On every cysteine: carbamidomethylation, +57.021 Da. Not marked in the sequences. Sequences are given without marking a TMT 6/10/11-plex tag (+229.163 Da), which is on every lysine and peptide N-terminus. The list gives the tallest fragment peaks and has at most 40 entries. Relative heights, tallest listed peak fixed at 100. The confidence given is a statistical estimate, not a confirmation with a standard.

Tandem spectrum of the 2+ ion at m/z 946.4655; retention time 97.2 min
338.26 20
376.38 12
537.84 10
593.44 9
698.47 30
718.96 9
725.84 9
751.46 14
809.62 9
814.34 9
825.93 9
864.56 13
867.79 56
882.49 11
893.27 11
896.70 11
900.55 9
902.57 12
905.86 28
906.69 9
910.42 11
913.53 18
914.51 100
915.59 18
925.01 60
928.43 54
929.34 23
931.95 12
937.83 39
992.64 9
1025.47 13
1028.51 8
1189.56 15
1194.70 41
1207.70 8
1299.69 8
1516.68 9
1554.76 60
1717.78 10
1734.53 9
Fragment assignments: 338.26 (y2); 698.47 (y6); 900.55 (y8); 1028.51 (y9); 1299.69 (y12); 593.44 (b3); 751.46 (b5); 864.56 (b6); 992.64 (b7); 1194.70 (b9); 1554.76 (b13); 1717.78 (b14); 882.49 (y8-H2O); 937.83 (p-H2O(2+))
Match: SLYSAIQSDTSGDYR, probability 99%
Chemical formula: C78[13C]4H127N20[15N]O30
Calculated monoisotopic mass: 1890.9162 Da
Error: +0.1 ppm
Explained intensity: 34%
Bond coverage: 7 of 14
Source protein: Annexin A3 (Anxa3, O35639)
Protein positions: 298-312
Species: Mus musculus
Measured neutral mass: 1890.916 Da
Cleavage: one end was not made by the enzyme
Residues the ladder does not order: S1-Y3, S4-A5, S8-D9, T10-D13

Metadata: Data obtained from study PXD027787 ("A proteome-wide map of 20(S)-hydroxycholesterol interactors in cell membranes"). Derived from Mus musculus. A biotinylated, photoreactive chemoproteomics probe mimicking the osteogenic oxysterol 20(S)-hydroxycholesterol was used to map its protein interactors in membranes of living mouse fibroblasts. Probe pulldowns with competition by 20(S)-hydroxycholesterol and related sterols were quantified by TMT multiplexing or label-free analysis. Biotinylated probe pulldowns from NIH3T3 cell lysates; on-bead reduction, alkylation and trypsin digestion; C18 stage-tip desalting; TMT6/TMT10 labelling or label-free; Orbitrap Eclipse with real-time search and Q Exactive HF. Experimental condition: strain: NIH3T3; material: cell lysate; extract: biotinylated 20(S)-hydroxycholesterol probe pulldown; method: TMT6plex labelling, real-time search. Proteolysis: trypsin. Fragmentation technique: CID. Fragment tolerance: 0.5 m/z.